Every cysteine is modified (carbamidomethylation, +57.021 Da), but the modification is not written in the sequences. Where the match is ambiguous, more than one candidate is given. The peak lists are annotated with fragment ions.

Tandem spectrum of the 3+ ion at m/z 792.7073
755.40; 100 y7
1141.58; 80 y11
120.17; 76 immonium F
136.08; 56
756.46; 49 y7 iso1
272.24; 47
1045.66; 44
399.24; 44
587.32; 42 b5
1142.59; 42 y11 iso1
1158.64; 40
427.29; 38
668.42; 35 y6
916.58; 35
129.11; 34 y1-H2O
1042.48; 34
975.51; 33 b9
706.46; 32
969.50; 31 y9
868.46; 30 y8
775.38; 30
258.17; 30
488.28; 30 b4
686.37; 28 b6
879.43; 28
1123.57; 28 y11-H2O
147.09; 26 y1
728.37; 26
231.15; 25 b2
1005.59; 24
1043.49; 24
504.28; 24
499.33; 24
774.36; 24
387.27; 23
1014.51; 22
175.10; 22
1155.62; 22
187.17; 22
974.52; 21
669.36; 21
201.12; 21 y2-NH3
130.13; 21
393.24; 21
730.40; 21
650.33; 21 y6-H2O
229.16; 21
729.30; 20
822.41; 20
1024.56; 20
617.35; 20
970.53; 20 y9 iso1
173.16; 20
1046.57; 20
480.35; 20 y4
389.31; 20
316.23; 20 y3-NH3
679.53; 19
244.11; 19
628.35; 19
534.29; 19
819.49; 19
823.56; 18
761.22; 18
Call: TEEQVVSSDFIGDTISSTFDAK, secure
Modified residues: none | Chemical formula: C102H158N24O41 | Mass error: -0.7 ppm | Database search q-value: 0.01 | Protein match: Glyceraldehyde-3-phosphate dehydrogenase (A0A913WWP2) | Protein positions: 277-298 | Precursor neutral mass: 2375.100 Da

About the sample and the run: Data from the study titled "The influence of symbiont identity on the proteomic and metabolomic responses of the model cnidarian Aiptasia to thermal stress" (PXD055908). The sample originates from Exaiptasia diaphana. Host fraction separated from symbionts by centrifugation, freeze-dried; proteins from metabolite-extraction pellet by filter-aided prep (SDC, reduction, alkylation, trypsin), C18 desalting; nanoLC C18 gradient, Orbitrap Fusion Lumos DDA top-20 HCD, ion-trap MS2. Recorded for this sample: material: host tissue fraction (symbionts removed). The peptides come from proteins digested with trypsin. Setup: Orbitrap Fusion Lumos, HCD. Fragment tolerance: 0.5 m/z.